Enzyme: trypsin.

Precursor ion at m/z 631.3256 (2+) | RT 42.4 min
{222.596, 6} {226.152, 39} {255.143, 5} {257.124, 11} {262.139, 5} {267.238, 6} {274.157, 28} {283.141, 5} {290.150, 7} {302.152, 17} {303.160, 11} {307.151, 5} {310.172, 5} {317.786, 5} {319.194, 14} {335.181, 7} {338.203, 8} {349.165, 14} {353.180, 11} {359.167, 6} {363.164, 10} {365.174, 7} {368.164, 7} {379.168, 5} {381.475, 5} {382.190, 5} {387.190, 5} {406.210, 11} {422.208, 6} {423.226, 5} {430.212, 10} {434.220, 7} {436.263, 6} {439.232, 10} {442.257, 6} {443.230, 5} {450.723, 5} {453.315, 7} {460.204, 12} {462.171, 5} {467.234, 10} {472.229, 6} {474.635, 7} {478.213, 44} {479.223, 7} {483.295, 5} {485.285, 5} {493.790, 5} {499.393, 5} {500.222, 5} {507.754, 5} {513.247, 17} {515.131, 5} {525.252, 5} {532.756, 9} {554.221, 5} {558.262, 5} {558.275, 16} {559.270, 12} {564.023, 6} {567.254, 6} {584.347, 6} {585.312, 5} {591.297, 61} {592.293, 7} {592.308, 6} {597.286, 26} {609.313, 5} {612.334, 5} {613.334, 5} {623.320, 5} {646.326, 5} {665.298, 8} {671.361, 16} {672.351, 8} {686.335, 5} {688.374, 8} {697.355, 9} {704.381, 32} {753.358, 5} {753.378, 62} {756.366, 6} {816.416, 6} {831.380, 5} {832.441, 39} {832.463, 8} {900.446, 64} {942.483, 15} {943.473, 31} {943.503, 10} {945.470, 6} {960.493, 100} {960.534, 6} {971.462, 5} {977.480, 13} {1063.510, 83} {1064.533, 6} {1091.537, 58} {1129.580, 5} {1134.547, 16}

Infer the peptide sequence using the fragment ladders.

The 2+ precursor ion, m/z 631.3256, has neutral mass 1260.637 Da.

Start at 19.018 (water plus a proton) and follow the y series from the C-terminus:
y2 262.139: +243.121 = tentatively D + K, or R + S, order unknown
y4 478.213: +216.074 = tentatively D + T, or E + S, order unknown
y5 591.297: +113.084 = L/I
y6 704.381: +113.084 = L/I
y7 832.441: +128.060 = Q
y8 960.493: +128.052 = Q
y9 1091.537: +131.044 = M
MH+ exceeds the last y ion by 170.11, corresponding to L/I with the terminal +57.02

b series | from N-terminus | start H+ (1.007):
b(n) 302.152: +301.145 = a gap that this step does not resolve
b(n) 430.212: +128.060 = Q
b(n) 558.275: +128.063 = Q

Result: [+57.0215]-LMQQLL<gap 216.074><gap 243.121>, incomplete where a mass is shown. Any L could be I.

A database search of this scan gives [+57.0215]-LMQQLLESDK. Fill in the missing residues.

ES accounts for the 216.074 gap (calc. 216.075).
DK accounts for the 243.121 gap (calc. 243.122).
The whole peptide comes to 1260.638 Da, against 1260.637 measured.

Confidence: 0.85
Ion assignments: 262.14 (y2), 274.16 (a2), 302.15 (b2), 430.21 (b3), 460.20 (y4-H2O), 478.21 (y4), 483.30 (internal-QQLL), 558.28 (b4), 591.30 (y5), 704.38 (y6), 832.44 (y7), 942.48 (y8-H2O), 943.47 (y8-NH3), 960.49 (y8), 1091.54 (y9)